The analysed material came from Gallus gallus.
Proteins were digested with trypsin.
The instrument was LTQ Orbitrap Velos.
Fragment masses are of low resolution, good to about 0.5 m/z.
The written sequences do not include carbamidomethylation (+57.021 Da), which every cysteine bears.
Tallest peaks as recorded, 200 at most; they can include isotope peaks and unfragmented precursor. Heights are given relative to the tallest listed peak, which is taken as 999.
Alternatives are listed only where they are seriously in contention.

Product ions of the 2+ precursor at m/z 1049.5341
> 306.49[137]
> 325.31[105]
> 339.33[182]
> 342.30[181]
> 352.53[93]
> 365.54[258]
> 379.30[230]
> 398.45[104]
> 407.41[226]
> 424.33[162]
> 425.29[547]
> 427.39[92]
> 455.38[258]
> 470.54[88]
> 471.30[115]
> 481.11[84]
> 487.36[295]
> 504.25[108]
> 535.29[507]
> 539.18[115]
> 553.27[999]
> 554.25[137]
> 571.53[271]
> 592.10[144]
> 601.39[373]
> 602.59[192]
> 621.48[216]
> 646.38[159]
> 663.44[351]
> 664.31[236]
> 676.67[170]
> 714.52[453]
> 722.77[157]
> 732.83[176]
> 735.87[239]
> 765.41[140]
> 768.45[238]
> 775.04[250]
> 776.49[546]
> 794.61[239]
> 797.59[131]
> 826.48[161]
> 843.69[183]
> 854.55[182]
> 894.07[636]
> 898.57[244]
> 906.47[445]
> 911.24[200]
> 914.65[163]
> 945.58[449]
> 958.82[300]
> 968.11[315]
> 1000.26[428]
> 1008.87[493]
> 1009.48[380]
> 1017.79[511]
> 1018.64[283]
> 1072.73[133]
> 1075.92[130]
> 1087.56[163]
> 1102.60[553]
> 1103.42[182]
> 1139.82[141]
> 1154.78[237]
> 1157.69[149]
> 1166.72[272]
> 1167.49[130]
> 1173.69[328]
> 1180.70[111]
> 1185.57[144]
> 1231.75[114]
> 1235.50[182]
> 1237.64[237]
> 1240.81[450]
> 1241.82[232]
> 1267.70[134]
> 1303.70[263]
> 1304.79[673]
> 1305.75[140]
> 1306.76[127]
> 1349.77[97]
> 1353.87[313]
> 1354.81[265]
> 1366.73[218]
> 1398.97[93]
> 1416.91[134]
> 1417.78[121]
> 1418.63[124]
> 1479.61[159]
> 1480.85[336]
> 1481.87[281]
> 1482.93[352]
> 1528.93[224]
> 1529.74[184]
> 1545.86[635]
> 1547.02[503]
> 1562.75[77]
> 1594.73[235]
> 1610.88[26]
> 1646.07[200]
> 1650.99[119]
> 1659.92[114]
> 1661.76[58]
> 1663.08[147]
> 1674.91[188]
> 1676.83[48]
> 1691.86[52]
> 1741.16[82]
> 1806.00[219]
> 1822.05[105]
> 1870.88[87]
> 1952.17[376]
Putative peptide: EASHKQIM(ox)ENAEINNIIK - secure, 99%
Elemental formula: C88H148N26O31S | Precursor error: +0.6 ppm | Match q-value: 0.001
Fragment matches: 487.36 -> y4 | 601.39 -> y5 | 714.52 -> y6 | 843.69 -> y7 | 914.65 -> y8 | 1157.69 -> y10 | 1304.79 -> y11 | 1545.86 -> y13 | 906.47 -> y15++ | 425.29 -> b4 | 553.27 -> b5 | 794.61 -> b7 | 1952.17 -> b17 | 826.48 -> y7-NH3 | 1528.93 -> y13-NH3 | 535.29 -> b5-H2O | 663.44 -> b6-H2O | 776.49 -> b7-H2O | 1166.72 -> b10-H2O | 1237.64 -> b11-H2O | 1366.73 -> b12-H2O | 1479.61 -> b13-H2O | 1594.73 -> b14-NH3 | 554.25 -> b5 isotope | 1305.75 -> y11 isotope | 1529.74 -> y13-NH3 isotope | 1547.02 -> y13 isotope